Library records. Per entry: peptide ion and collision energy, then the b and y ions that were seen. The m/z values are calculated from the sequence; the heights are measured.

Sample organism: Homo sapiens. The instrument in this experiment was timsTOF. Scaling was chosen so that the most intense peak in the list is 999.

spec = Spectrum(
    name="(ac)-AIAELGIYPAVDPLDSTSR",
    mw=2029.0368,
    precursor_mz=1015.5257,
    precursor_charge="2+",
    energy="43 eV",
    peaks={227.14: (195, "b2"), 298.18: (296, "b3"), 427.22: (824, "b4"), 450.23: (232, "y4"), 540.30: (266, "b5"), 565.26: (999, "y5"), 597.32: (575, "b6"), 710.41: (636, "b7"), 775.39: (246, "y7"), 873.47: (582, "b8"), 890.42: (262, "y8"), 989.49: (219, "y9"), 1041.56: (98, "b10"), 1060.53: (161, "y10"), 1157.58: (747, "y11"), 1255.66: (111, "b12"), 1320.64: (330, "y12"), 1433.73: (128, "y13"), 1465.79: (101, "b14"), 1490.75: (81, "y14"), 1603.83: (104, "y15")}
)

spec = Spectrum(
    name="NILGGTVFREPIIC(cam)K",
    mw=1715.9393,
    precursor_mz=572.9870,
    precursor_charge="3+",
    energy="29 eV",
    peaks={228.13: (79, "b2"), 307.14: (95, "y2"), 341.22: (78, "b3"), 420.23: (76, "y3"), 455.26: (82, "b5"), 479.78: (70, "b9^2"), 531.79: (131, "y8^2"), 533.31: (40, "y4"), 581.33: (60, "y9^2"), 630.36: (138, "y5"), 631.85: (96, "y10^2"), 660.36: (314, "y11^2"), 688.87: (757, "y12^2"), 745.41: (999, "y13^2"), 759.41: (75, "y6"), 801.96: (59, "y14^2"), 802.45: (73, "b8"), 915.51: (44, "y7"), 958.55: (26, "b9"), 1062.58: (91, "y8"), 1184.64: (21, "b11"), 1376.74: (28, "y12")}
)

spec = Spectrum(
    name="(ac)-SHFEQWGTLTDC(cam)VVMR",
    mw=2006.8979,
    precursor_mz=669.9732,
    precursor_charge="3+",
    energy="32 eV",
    peaks={306.16: (559, "y2"), 405.23: (421, "y3"), 414.18: (572, "b3"), 440.70: (811, "y7^2"), 504.30: (679, "y4"), 543.22: (622, "b4"), 615.28: (408, "b10^2"), 664.33: (905, "y5"), 671.28: (603, "b5"), 733.35: (333, "y12^2"), 779.35: (484, "y6"), 802.35: (308, "b13^2"), 857.36: (817, "b6"), 880.40: (603, "y7"), 914.38: (496, "b7"), 993.49: (999, "y8"), 1015.43: (320, "b8"), 1094.53: (220, "y9"), 1128.51: (302, "b9")}
)

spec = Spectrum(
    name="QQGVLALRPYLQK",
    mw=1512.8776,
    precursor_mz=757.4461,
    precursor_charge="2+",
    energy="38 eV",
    peaks={257.12: (787, "b2"), 314.15: (575, "b3"), 388.26: (337, "y3"), 413.21: (475, "b4"), 526.30: (537, "b5"), 551.32: (481, "y4"), 597.34: (181, "b6"), 648.37: (999, "y5"), 710.42: (350, "b7"), 804.47: (443, "y6"), 866.52: (387, "b8"), 917.56: (443, "y7"), 988.59: (418, "y8"), 1101.68: (481, "y9"), 1126.64: (319, "b10"), 1200.75: (250, "y10"), 1239.72: (319, "b11"), 1257.77: (443, "y11"), 1367.78: (325, "b12"), 1385.83: (512, "y12")}
)

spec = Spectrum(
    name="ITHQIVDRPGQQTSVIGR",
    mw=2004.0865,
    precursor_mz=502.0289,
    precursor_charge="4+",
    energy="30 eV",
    peaks={345.22: (220, "y3"), 352.20: (125, "b3"), 444.29: (225, "y4"), 480.26: (599, "b4"), 521.79: (285, "y10^2"), 531.32: (999, "y5"), 559.31: (559, "b10^2"), 593.34: (455, "b5"), 623.34: (689, "b11^2"), 632.37: (260, "y6"), 657.35: (874, "y12^2"), 687.37: (465, "b12^2"), 692.41: (669, "b6"), 706.88: (480, "y13^2"), 760.43: (575, "y7"), 781.41: (250, "b14^2"), 827.46: (889, "y15^2")}
)

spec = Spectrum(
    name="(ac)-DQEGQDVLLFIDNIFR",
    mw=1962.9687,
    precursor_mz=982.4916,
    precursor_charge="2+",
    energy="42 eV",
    peaks={286.10: (754, "b2"), 322.19: (347, "y2"), 415.15: (367, "b3"), 472.17: (530, "b4"), 549.31: (326, "y4"), 600.23: (313, "b5"), 664.34: (353, "y5"), 715.25: (625, "b6"), 777.43: (265, "y6"), 814.32: (999, "b7"), 924.49: (326, "y7"), 927.41: (476, "b8"), 1037.58: (380, "y8"), 1040.49: (353, "b9"), 1150.66: (836, "y9"), 1187.56: (197, "b10"), 1249.73: (306, "y10"), 1492.82: (421, "y12"), 1549.84: (584, "y13"), 1678.88: (122, "y14")}
)

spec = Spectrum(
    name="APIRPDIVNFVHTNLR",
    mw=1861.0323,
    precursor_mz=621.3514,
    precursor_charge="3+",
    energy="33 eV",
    peaks={282.18: (28, "b3"), 288.20: (28, "y2"), 320.68: (142, "y5^2"), 325.68: (47, "b6^2"), 370.21: (66, "y6^2"), 382.23: (41, "b7^2"), 402.25: (82, "y3"), 431.76: (40, "b8^2"), 438.28: (50, "b4"), 443.75: (162, "y7^2"), 488.78: (248, "b9^2"), 500.77: (100, "y8^2"), 503.29: (305, "y4"), 535.34: (21, "b5"), 550.30: (44, "y9^2"), 562.32: (108, "b10^2"), 606.85: (23, "y10^2"), 611.85: (31, "b11^2"), 640.35: (999, "y5"), 650.36: (494, "b6"), 664.36: (40, "y11^2"), 680.38: (52, "b12^2"), 712.89: (35, "y12^2"), 730.90: (26, "b13^2"), 739.42: (326, "y6"), 763.45: (398, "b7"), 787.93: (31, "b14^2"), 790.94: (18, "y13^2"), 844.47: (32, "b15^2"), 847.48: (28, "y14^2"), 862.51: (85, "b8"), 886.49: (54, "y7"), 896.00: (98, "y15^2"), 976.56: (203, "b9"), 1000.53: (211, "y8"), 1099.60: (34, "y9"), 1123.63: (70, "b10"), 1212.68: (20, "y10"), 1222.69: (48, "b11"), 1424.76: (8, "y12")}
)

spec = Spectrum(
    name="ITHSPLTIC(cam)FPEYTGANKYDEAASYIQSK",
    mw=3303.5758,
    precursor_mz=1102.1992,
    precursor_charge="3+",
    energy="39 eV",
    peaks={352.20: (468, "b3"), 439.23: (414, "b4"), 649.37: (691, "b6"), 725.38: (861, "y6"), 750.41: (617, "b7"), 796.42: (595, "y7"), 867.46: (924, "y8"), 951.96: (999, "b17^2"), 1019.47: (946, "y18^2"), 1097.54: (797, "b19^2"), 1141.53: (967, "y20^2"), 1274.59: (712, "y11"), 1328.62: (489, "y23^2"), 1402.68: (457, "y12"), 1415.66: (510, "b25^2"), 1433.68: (924, "y25^2"), 1477.20: (829, "y26^2")}
)

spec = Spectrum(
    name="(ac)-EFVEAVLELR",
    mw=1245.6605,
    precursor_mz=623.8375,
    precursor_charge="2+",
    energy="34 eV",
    peaks={288.20: (842, "y2"), 319.13: (999, "b2"), 418.20: (443, "b3"), 530.33: (561, "y4"), 618.28: (298, "b5"), 629.40: (348, "y5"), 700.44: (578, "y6"), 717.35: (230, "b6"), 829.48: (477, "y7"), 830.43: (174, "b7"), 928.55: (528, "y8")}
)

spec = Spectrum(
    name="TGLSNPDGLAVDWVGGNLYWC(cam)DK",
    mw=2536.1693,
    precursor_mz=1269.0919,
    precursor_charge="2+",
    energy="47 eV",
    peaks={422.17: (596, "y3"), 473.24: (587, "b5"), 608.25: (999, "y4"), 685.32: (815, "b7"), 742.34: (491, "b8"), 771.31: (202, "y5"), 855.42: (412, "b9"), 884.40: (228, "y6"), 926.46: (473, "b10"), 998.44: (350, "y7"), 1025.53: (675, "b11"), 1112.48: (771, "y9"), 1140.55: (342, "b12"), 1211.55: (841, "y10"), 1397.63: (701, "y11"), 1425.70: (315, "b14"), 1512.66: (272, "y12"), 1611.73: (543, "y13")}
)